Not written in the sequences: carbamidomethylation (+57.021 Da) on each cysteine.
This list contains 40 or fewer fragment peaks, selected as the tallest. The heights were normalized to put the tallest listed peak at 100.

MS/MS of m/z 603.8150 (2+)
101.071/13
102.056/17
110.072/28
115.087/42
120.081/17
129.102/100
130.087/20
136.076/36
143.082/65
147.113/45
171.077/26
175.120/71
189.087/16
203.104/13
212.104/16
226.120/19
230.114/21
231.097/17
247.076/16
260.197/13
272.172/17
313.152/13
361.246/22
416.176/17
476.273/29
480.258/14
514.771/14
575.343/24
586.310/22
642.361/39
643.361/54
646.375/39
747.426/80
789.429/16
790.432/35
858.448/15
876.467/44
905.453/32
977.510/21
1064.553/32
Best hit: AASTETAVDTIK (99%)
Modified residues: none; Molecular formula: C50H87N13O21; Calculated monoisotopic mass: 1205.6139 Da; Precursor error: +1.2 ppm; Cleavages seen: 10 of 11; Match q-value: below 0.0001
Peak annotations:
101.071/13 ?
102.056/17 immonium E
110.072/28 ?
115.087/42 a2
120.081/17 ?
129.102/100 y1-H2O
130.087/20 y1-NH3
136.076/36 ?
143.082/65 b2
147.113/45 y1
171.077/26 ST-H2O internal
175.120/71 ?
189.087/16 ST internal
203.104/13 TE-CO internal
212.104/16 b3-H2O
226.120/19 ?
230.114/21 b3
231.097/17 TE internal
247.076/16 ?
260.197/13 y2
272.172/17 ?
313.152/13 b4-H2O
361.246/22 y3
416.176/17 ?
476.273/29 y4
480.258/14 y9-H2O++
514.771/14 ?
575.343/24 y5
586.310/22 ?
642.361/39 ?
643.361/54 ?
646.375/39 y6
747.426/80 y7
789.429/16 ?
790.432/35 ?
858.448/15 y8-H2O
876.467/44 y8
905.453/32 ?
977.510/21 y9
1064.553/32 y10

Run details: Biological source: Dreissena rostriformis bugensis. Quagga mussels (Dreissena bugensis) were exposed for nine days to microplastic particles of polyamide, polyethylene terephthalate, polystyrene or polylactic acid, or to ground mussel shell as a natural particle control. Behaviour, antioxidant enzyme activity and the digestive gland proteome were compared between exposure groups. The sample was digested using trypsin. Spectra were acquired on Q Exactive HF-X.